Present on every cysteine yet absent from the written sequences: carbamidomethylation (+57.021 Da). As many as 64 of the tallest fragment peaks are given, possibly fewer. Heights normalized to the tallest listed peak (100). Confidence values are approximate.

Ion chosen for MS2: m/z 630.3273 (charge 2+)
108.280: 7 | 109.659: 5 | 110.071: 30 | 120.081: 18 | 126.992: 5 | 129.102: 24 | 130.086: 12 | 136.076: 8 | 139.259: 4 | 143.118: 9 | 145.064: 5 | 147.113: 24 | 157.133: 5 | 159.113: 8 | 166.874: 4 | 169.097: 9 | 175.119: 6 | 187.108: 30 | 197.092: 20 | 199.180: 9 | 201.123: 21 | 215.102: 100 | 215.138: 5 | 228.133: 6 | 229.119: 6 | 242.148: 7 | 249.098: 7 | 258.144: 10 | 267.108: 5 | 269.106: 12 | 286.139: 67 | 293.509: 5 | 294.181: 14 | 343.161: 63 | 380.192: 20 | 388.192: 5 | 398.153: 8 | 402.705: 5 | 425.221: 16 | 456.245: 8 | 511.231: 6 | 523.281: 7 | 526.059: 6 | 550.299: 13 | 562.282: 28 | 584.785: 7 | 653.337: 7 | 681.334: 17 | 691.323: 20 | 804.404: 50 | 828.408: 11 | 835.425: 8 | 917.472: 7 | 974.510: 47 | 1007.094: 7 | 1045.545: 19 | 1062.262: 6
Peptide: [Formyl]-SVAGILEHMFK
Chance of being right: 90%
Other candidates: none in contention
Modifications: formylation on the N-terminus
Elemental formula: C57H90N14O16S
Mass error: +1.6 ppm
Bond coverage: 9 of 10
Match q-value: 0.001
Organism: Homo sapiens
Precursor neutral mass: 1258.640 Da
Order taken from the database: S1-V2
Peak assignments: Imm-H 110.071, Imm-F 120.081, y_1-H2O 129.102, y_1-NH3 130.086, y_1 147.113, a_2 187.108, b_2-H2O 197.092, b_2 215.102, int(VAG) 228.133, int(AGI) 242.148, int(EH-H2O) 249.098, a_3 258.144, int(EH) 267.108, int(HM) 269.106, b_3 286.139, y_2 294.181, b_4 343.161, int(LEH) 380.192, y_6²⁺ 402.705, y_3 425.221, b_5 456.245, int(LEHM) 511.231, y_9²⁺ 523.281, y_4 562.282, y_5 691.323, y_6 804.404, b_8 835.425, y_8 974.510, y_9 1045.545

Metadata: Sample organism: Homo sapiens. Experimental condition: strain: VCaP; material: prostate cancer cell line. Proteins were subjected to digestion with trypsin. Tandem mass spectra were obtained on Q Exactive Plus by means of HCD fragmentation.